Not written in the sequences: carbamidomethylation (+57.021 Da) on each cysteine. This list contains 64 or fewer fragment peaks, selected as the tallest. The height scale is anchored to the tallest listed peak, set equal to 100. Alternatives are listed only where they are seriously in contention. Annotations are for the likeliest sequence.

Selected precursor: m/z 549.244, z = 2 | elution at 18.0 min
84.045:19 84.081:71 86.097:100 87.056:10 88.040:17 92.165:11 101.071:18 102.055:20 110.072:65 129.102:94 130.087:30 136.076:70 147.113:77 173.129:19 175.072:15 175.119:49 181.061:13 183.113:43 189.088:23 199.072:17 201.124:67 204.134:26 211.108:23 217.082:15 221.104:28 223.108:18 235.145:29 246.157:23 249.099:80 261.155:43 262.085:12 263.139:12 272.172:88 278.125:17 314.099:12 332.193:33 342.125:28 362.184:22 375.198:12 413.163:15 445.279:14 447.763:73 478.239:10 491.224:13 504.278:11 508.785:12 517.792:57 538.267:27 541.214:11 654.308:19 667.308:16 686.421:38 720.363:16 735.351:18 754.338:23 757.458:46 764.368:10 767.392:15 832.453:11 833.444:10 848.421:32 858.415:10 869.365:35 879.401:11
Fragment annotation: imm(Y) 136.076 | a(2) 201.124 | y(1) 175.119 | y(7) 869.365 | y(4) 538.267 | y(6) 754.338 | y(2) 246.157 | b(2)-H2O 211.108 | a(1) 102.055 | imm(E-H2O) 84.045 | imm(D) 88.040 | y(5) 667.308 | b(4)-H2O 413.163 | y(3) 375.198
Plausible peptides: {"EVDSEYEAR": "secure, 99%"}
Modified residues: none; Elemental formula: C45H68N12O20; Monoisotopic mass: 1096.4673 Da; Precursor neutral mass: 1096.473 Da
Likely co-fragmented peptide: M(+15.99)GHAGAIIAGGK, charge 2, m/z 549.80; its peaks: y(1) 147.113 | y(2) 204.134 | y(3) 261.155 | y(4) 332.193 | b(3) 342.125 | y(5) 445.279 | b(7) 654.308 | y(8) 686.421 | y(9) 757.458 | b(8) 767.392

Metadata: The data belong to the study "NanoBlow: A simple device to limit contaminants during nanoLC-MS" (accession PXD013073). Organism(s): Mus musculus. Sample conditions: material: brain tryptic digest; dose: 100 ng peptide injected. The proteins underwent trypsin digestion. Fragment spectra were generated by HCD and measured on Q Exactive.